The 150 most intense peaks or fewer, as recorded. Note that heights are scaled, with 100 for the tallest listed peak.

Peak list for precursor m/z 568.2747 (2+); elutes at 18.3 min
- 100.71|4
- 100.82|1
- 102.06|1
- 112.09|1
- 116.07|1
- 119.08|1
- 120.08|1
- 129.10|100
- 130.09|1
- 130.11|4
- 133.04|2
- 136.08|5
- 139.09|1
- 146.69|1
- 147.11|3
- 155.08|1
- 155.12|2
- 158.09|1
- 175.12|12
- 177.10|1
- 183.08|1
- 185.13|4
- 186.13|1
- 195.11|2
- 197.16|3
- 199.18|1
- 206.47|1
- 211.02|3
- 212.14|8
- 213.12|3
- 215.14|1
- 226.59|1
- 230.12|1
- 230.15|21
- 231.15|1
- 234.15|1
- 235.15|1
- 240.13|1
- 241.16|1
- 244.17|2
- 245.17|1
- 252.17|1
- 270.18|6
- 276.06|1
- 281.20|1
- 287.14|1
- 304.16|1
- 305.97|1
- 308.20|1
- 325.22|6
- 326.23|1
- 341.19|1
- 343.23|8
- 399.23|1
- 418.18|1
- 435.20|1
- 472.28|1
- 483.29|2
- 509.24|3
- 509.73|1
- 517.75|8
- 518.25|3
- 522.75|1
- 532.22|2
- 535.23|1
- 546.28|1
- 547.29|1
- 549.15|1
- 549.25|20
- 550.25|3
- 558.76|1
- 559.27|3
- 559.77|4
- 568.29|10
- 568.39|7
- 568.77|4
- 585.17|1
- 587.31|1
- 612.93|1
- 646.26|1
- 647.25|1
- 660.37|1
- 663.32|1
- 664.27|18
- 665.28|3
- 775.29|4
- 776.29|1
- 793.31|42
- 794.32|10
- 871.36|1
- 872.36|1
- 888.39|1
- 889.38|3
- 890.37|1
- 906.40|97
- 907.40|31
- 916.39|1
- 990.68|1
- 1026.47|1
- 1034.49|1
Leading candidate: TKLEDNMER - 99%
Chemical formula: C45H78N14O18S; Share of listed intensity explained: 62%; Source protein: Transmembrane protein (CD630_10631, Q18AR2); Residues: 2-10
Peak labels:
E immonium	102.06
R-NH3 immonium	112.09
y(1)-NH3	158.09
y(1)	175.12
b(2)-H2O	212.14
b(2)-NH3	213.12
b(2)	230.15
b(2) isotope	231.15
y(2)-NH3	287.14
y(2)	304.16
b(3)-H2O	325.22
b(3)-H2O isotope	326.23
b(3)	343.23
y(3)-NH3	418.18
y(3)	435.20
b(4)	472.28
y(8)-NH3++	509.24
y(8)-NH3++ isotope	509.73
y(8)++	517.75
y(8)++ isotope	518.25
y(4)-NH3	532.22
y(4)	549.25
y(4) isotope	550.25
precursor-H2O++	559.27
precursor-H2O++ isotope	559.77
b(5)	587.31
y(5)-H2O	646.26
y(5)	664.27
y(5) isotope	665.28
y(6)	793.31
y(6) isotope	794.32
y(7)-H2O	888.39
y(7)-NH3	889.38
y(7)-NH3 isotope	890.37
y(7)	906.40
y(7) isotope	907.40
y(8)	1034.49

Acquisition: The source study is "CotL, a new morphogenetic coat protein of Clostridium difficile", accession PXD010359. Species sampled: Clostridioides difficile 630. Sample conditions: strain: 630; material: spores; extract: total spore proteins, urea 8 M. Enzyme used for proteolysis: trypsin. Instrument: Q Exactive HF (fragmentation by HCD).